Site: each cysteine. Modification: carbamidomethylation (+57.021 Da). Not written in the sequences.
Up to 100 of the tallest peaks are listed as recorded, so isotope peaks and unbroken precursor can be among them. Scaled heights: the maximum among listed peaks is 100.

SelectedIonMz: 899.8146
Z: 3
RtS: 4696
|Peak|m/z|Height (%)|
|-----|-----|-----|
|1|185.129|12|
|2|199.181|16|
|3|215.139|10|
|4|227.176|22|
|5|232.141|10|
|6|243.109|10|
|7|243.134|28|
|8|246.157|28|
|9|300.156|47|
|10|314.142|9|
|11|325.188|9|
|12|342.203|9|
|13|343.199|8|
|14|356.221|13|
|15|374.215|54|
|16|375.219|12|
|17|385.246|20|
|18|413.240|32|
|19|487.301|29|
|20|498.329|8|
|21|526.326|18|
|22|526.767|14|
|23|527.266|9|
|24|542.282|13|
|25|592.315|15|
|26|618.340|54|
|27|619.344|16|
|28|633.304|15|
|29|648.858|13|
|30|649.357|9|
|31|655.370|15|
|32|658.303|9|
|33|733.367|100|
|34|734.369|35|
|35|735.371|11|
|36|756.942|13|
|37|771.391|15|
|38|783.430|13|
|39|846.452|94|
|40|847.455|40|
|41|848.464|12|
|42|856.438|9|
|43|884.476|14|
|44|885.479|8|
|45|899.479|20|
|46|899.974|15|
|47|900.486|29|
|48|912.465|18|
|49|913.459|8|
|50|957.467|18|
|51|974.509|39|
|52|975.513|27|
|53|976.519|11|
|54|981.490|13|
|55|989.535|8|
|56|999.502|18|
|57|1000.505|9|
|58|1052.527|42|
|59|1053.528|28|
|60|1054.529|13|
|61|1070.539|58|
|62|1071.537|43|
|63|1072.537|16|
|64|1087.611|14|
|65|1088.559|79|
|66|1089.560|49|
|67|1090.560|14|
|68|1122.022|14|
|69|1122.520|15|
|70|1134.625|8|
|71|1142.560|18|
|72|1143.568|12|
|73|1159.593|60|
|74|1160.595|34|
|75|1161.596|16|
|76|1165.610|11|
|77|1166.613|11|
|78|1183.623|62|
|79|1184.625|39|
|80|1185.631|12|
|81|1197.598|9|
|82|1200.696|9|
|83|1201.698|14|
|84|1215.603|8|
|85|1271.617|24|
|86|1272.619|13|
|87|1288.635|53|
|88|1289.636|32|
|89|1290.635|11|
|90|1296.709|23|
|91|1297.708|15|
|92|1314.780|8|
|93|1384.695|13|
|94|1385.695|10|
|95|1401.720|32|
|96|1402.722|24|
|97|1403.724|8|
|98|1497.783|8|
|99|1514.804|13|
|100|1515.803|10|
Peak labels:
- y2, 246.157
- y3, 374.215
- y4, 487.301
- y5, 618.340
- y6, 733.367
- y7, 846.452
- y8, 974.509
- y9, 1088.559
- y10, 1159.593
- y11, 1288.635
- y12, 1401.720
- y13, 1514.804
- b2, 185.129
- b3, 300.156
- b4, 413.240
- b5, 526.326
- b6, 655.370
- b7, 783.430
- b8, 912.465
- b9, 999.502
- b10, 1070.539
- b11, 1183.623
- b12, 1296.709
- y10-NH3, 1142.560
- y11-NH3, 1271.617
- y12-NH3, 1384.695
- y13-NH3, 1497.783
- y16-H2O++, 884.476
- b9-H2O, 981.490
- b10-H2O, 1052.527
- b11-H2O, 1165.610
- a4, 385.246
- a5, 498.329
- int. LL-CO, 199.181
- int. LE-CO, 215.139
- int. LL, 227.176
- int. NQ, 243.109
- int. LE, 243.134
- int. ANQ, 314.142
- int. DLL, 342.203
- int. LLE, 356.221
- y3 13C, 375.219
- y5 13C, 619.344
- y6 13C, 734.369
- y6 13C2, 735.371
- y7 13C, 847.455
- y7 13C2, 848.464
- b8 13C, 913.459
- y8 13C, 975.513
- y8 13C2, 976.519
- b9 13C, 1000.505
- b10-H2O 13C, 1053.528
- b10-H2O 13C2, 1054.529
- b10 13C, 1071.537
- b10 13C2, 1072.537
- y9 13C, 1089.560
- y9 13C2, 1090.560
- y10-NH3 13C, 1143.568
- y10 13C, 1160.595
- y10 13C2, 1161.596
- b11-H2O 13C, 1166.613
- b11 13C, 1184.625
- b11 13C2, 1185.631
- y11-NH3 13C, 1272.619
- y11 13C, 1289.636
- y11 13C2, 1290.635
- b12 13C, 1297.708
- y12-NH3 13C, 1385.695
- y12 13C, 1402.722
- y12 13C2, 1403.724
- y13 13C, 1515.803
Proposed peptides:
1) IADLLEQESAIILEANQLDMIQAR, probability 99%
Chemical formula: C116H197N31O40S
Monoisotopic mass: 2696.4055 Da
Precursor mass error: +6.1 ppm
Intensity explained: 84%
Source protein: Gamma-glutamyl phosphate reductase (proA, Q7N7B1)
Protein positions: 31-54
Measured neutral mass: 2696.422 Da
Residues whose order the peaks leave open: I1-A2, A23-R24

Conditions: Source species: Photorhabdus laumondii. Enzyme used for proteolysis: trypsin. The instrument was Q Exactive.